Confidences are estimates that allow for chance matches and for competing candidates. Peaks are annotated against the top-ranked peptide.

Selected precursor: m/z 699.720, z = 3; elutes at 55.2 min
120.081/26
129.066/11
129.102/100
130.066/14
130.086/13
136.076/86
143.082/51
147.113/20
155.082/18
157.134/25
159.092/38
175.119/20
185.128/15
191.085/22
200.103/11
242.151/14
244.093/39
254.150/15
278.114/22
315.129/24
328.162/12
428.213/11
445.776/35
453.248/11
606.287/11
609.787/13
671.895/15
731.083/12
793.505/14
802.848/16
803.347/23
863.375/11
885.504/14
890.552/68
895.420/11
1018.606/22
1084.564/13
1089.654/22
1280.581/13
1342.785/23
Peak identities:
- y1 +K, 147.113
- y7, 793.505
- y8 +P, 890.552
- y8²⁺, 445.776
- y10 +GA, 1018.606
- y11 +A, 1089.654
- y14 +PGV, 1342.785
- y14²⁺, 671.895
- b3 +GDA, 244.093
- b4 +A, 315.129
- b5 +L, 428.213
- y1-H2O, 129.102
- y1-NH3, 130.086
- AGA internal, 200.103
- PGV internal, 254.150
- QAQ internal, 328.162
- PGVAGA internal, 453.248
Peptide call: GDAALQAQPGVAGAPPVLHSIK (0.90)
Calculated mass: 2096.1378 Da
Intensity explained: 48%
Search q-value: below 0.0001
Protein: Zinc finger protein 516 (ZNF516, Q92618)
Species: Homo sapiens
Residues whose order the peaks leave open: G1-A3, Q6-Q8, P9-V11, G13-A14, P16-I21

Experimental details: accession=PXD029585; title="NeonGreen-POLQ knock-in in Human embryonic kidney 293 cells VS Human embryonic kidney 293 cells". The sample was sourced from Homo sapiens. Sample conditions: strain: HEK-293T; material: nuclear extract; extract: mNeonGreen-Trap immunoprecipitation. The digesting enzyme was trypsin. Instrument: Orbitrap Exploris 480 (fragmentation by HCD).